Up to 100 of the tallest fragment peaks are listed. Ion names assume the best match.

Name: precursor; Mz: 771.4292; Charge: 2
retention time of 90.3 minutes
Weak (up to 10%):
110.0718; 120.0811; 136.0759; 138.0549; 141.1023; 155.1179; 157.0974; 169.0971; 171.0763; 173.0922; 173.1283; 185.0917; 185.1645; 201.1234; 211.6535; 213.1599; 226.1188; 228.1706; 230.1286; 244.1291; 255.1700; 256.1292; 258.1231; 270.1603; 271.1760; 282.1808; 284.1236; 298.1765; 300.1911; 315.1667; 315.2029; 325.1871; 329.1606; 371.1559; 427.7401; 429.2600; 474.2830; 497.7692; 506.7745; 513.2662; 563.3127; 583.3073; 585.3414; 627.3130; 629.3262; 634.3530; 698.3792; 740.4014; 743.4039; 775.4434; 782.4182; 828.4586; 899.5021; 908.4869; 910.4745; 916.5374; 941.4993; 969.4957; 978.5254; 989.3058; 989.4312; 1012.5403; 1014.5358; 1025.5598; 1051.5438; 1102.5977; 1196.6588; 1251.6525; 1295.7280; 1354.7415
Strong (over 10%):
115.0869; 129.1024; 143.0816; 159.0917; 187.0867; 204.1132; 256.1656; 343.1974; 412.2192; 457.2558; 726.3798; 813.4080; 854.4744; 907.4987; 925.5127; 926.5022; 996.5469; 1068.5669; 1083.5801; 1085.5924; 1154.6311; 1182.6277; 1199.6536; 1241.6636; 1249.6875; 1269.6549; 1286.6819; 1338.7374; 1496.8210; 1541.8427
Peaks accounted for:
141.10 a2
157.10 y2-H2O
159.09 imm W
169.10 b2
256.13 a3
271.18 int KAA
284.12 b3
315.17 int ADK
329.16 int AAW
343.20 y4-NH3
412.22 b4
427.74 b8++
457.26 int KAAW
513.27 b5
583.31 b11-NH3++
627.31 b6
698.38 a7
726.38 b7
854.47 b8
907.50 b9-H2O
908.49 b9-NH3
925.51 b9
996.55 b10
1154.63 a11
1182.63 b11
1541.84 prec
Sequence: PADKTNVKAAWGKVG, 0.99
PTMs: none
Molecular formula: C69H112N20O20
Theoretical neutral mass: 1540.8362 Da
Precursor error: +5.0 ppm
Share of listed intensity explained: 36%
Bonds covered: 10 of 14
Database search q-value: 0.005
Protein match: Hemoglobin subunit alpha (HBA1, P69905)
Protein's organism: Homo sapiens

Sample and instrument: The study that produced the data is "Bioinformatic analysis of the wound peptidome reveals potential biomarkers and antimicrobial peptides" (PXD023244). The sample comes from Homo sapiens. Experimental condition: material: wound fluid; method: Q Exactive HF-X, label free, data-dependent acquisition. No protease was added before measurement.